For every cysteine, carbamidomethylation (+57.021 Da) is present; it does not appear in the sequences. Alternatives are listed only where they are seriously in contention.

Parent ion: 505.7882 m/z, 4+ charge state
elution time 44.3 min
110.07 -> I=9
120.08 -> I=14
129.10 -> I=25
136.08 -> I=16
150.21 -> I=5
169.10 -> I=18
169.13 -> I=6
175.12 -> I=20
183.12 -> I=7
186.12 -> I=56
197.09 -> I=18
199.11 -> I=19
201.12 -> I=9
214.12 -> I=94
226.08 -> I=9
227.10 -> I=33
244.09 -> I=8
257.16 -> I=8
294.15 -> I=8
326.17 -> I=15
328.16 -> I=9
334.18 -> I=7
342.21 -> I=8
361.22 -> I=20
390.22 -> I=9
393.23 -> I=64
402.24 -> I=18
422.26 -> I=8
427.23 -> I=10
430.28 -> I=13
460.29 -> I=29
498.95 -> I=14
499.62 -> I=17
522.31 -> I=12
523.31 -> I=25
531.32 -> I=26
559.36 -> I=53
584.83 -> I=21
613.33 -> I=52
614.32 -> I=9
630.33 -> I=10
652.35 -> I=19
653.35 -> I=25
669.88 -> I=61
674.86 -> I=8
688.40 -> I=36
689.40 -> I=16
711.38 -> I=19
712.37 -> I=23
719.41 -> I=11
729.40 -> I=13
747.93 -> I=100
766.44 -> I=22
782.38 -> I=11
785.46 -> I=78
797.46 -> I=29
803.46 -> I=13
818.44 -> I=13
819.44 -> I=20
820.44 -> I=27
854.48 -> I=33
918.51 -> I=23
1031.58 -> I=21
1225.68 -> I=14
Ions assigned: 175.12: y(1) +R, 430.28: y(4) +ALA, 531.32: y(5) +T, 803.46: y(8) +SGK, 402.24: y(8)^2+, 918.51: y(9) +D, 1031.58: y(10) +I, 584.83: y(11)^2+ +H, 390.22: y(11)^3+, 1225.68: y(12) +G, 613.33: y(12)^2+, 669.88: y(13)^2+ +L, 719.41: y(14)^2+ +V, 747.93: y(15)^2+ +G, 498.95: y(15)^3+, 797.46: y(16)^2+ +V, 854.48: y(17)^2+ +N, 214.12: b(2) +VN, 427.23: b(4) +VN, 342.21: y(3)-17, 257.16: y(5)-18^2+, 785.46: y(8)-18, 393.23: y(8)-18^2+, 197.09: b(2)-17, 186.12: a(2), 110.07: imm. H
Likeliest peptide: VNVNVGVLGHIDSGKTALAR
P(correct): 0.99
Mods: none; Share of listed intensity explained: 56%; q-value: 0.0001; Source protein: Selenocysteine-specific elongation factor (EEFSEC, P57772); Residues: 6-25; Species: Homo sapiens; Order not shown by the fragments: V1-N2, S13-K15, A17-A19

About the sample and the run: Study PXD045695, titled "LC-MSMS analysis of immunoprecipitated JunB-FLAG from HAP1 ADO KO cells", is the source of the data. The material is from Homo sapiens. Experimental condition: strain: HAP1; material: cells; genotype: ADO knockout, transfected with JUNB-FLAG plasmid; health: chronic myelogenous leukemia derived cell line; treatment: non-targeting control siRNA; dose: 25 nM siRNA; medium: IMDM; extract: JUNB-FLAG immunoprecipitation (Flag-Trap), Arg-C digest. Instrument = Orbitrap Eclipse; fragmentation = HCD.